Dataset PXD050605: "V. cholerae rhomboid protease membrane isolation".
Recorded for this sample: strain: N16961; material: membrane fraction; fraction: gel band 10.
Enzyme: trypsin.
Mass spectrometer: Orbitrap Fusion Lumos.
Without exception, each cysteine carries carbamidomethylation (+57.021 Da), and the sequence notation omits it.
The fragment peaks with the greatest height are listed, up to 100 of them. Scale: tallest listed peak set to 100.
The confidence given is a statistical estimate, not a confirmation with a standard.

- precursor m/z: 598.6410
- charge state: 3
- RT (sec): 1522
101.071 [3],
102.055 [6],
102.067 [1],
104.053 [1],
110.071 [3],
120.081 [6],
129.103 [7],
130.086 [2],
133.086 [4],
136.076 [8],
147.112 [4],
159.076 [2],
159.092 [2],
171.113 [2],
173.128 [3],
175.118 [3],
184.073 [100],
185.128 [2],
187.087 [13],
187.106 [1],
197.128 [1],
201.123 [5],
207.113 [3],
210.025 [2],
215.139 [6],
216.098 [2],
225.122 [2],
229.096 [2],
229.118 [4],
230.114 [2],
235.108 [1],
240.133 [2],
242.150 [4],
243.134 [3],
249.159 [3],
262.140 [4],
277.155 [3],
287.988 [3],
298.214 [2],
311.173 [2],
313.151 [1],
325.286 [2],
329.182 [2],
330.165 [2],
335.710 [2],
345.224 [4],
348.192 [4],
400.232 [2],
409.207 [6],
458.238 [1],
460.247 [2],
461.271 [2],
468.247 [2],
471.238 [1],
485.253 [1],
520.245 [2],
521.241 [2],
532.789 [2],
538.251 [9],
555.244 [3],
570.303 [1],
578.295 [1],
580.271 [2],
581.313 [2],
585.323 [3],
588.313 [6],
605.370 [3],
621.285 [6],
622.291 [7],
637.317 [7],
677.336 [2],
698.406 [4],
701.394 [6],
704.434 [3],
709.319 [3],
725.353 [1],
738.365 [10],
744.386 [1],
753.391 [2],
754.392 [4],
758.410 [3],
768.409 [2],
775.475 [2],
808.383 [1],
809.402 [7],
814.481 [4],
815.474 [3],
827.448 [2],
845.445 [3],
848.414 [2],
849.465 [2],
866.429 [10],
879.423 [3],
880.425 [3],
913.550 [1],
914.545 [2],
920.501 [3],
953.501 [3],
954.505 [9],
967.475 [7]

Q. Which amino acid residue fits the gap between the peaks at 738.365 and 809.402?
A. Difference 71.037, in line with alanine (A) (residue mass 71.037).

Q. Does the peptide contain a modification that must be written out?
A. No, none.

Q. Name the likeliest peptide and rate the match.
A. LEKLDVETGATVEFDK (prob. 0.99)

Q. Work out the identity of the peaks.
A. 102.06 -> immonium E; 120.08 -> immonium F; 129.10 -> y(1)-H2O; 130.09 -> y(1)-NH3; 147.11 -> y(1); 215.14 -> a(2); 225.12 -> b(2)-H2O; 230.11 -> TGA internal; 243.13 -> b(2); 262.14 -> y(2); 329.18 -> GATV internal; 330.17 -> VET internal; 409.21 -> y(3); 520.25 -> y(4)-H2O; 538.25 -> y(4); 570.30 -> b(11)-H2O++; 637.32 -> y(5); 698.41 -> b(6); 738.37 -> y(6); 809.40 -> y(7); 827.45 -> b(7); 848.41 -> y(8)-H2O; 866.43 -> y(8); 967.48 -> y(9)

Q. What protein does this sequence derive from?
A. Large ribosomal subunit protein bL21 (rplU, Q9KUT0), residues 22 to 37.

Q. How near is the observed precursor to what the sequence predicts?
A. The calculated m/z equals 598.6438; accordingly, the error equals -4.6 ppm.